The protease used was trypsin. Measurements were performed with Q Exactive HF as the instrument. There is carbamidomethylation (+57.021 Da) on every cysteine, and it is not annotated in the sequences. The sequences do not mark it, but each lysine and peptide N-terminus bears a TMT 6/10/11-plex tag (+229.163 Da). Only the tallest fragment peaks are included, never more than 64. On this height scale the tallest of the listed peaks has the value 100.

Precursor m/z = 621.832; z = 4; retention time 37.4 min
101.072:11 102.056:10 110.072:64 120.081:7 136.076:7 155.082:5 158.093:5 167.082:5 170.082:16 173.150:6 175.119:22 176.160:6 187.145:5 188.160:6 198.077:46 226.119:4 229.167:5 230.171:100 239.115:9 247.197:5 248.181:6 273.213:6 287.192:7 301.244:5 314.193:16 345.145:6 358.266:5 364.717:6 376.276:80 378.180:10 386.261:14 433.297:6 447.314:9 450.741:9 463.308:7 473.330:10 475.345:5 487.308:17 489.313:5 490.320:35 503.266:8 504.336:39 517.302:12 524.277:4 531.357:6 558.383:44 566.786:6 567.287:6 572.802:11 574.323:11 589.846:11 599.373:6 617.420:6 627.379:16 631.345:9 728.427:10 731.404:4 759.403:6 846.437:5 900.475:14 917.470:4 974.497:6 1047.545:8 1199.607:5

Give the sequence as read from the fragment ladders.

The precursor at m/z 621.832, charge 4+, has a neutral mass of 2483.299 Da.

Take water plus a proton (19.018) as the start and read the y series from the C-terminus:
y1 376.276: +357.258 = K(+229.16)
y2 504.336: +128.060 = Q
y3 617.420: +113.084 = L/I
Last y ion to MH+: 1866.89 = a gap, not read here

The b ions, taken from the N-terminus, build up from a proton (1.007):
b1 287.192: +286.185 = G with the terminal +229.16
b2 386.261: +99.069 = V
b3 517.302: +131.041 = M
b4 574.323: +57.021 = G
b5 631.345: +57.022 = G
b6 759.403: +128.058 = Q
b7 846.437: +87.034 = S
b8 917.470: +71.033 = A
b9 974.497: +57.027 = G
b11 1199.607: +225.110 = a gap that could be P + Q

From b 1199.607, y 617.420 and the neutral mass: 668.29 = a gap, not read here

These singly charged ions give only part of the sequence: GVMGGQSAG(225.110 Da)(668.29 Da)LQK. L stands for leucine or isoleucine, which have the same mass.

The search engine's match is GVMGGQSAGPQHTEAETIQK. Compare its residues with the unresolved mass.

The gap of 225.110 is PQ, calculated 225.111.
The gap of 668.29 is HTEAET, calculated 668.277.
Peptide mass: 2483.284 Da (calculated).

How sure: confident, 99%
Peak identities: 101.072 immonium Q, 102.056 immonium E, 110.072 immonium H, 226.119 int AGP, 230.171 whole tag, 287.192 b_1+, 358.266 a_2+, 376.276 y_1+, 386.261 b_2+, 487.308 y_2-NH3+, 504.336 y_2+, 517.302 b_3+, 574.323 b_4+, 617.420 y_3+, 631.345 b_5+, 731.404 a_6+, 759.403 b_6+, 846.437 b_7+, 917.470 b_8+, 974.497 b_9+, 1199.607 b_11+